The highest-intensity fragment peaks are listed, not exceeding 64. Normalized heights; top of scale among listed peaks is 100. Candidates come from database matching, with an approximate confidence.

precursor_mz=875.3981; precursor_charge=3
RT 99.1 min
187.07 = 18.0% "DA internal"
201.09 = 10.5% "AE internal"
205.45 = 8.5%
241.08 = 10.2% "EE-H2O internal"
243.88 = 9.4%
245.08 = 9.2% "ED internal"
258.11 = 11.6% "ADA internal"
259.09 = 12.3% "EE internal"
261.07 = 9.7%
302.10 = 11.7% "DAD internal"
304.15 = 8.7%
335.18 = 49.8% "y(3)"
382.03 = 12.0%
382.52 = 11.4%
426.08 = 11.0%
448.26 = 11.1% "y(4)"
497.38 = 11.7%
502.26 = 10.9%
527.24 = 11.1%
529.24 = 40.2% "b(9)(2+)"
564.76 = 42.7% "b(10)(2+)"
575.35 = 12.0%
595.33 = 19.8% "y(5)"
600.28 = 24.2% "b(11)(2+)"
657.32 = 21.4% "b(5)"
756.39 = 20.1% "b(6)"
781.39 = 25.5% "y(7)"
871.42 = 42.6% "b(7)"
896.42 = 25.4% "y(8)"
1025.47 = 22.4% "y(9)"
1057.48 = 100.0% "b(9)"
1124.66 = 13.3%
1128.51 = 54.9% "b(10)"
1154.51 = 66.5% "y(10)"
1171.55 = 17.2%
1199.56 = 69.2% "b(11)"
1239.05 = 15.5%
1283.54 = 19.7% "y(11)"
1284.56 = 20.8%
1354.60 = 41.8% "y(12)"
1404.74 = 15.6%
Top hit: LREEEVDADAAAAEEEDGEFLGMK 0.99
Modified residues: none | Formula: C109H170N28O45S | Monoisotopic mass: 2623.1596 Da | Precursor mass error: +4.9 ppm | Precursor neutral mass: 2623.172 Da | Order not fixed by the main ion series: L1-E5, A8-D9, G18-E19, G22-K24

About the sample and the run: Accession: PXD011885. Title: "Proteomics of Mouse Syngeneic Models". Derived from Mus musculus. Sample conditions: strain: LLCsr; tumor type: lung cancer; extract: membrane-enriched fraction. The sample was digested using trypsin. Fragmentation by HCD; spectra measured on Q Exactive.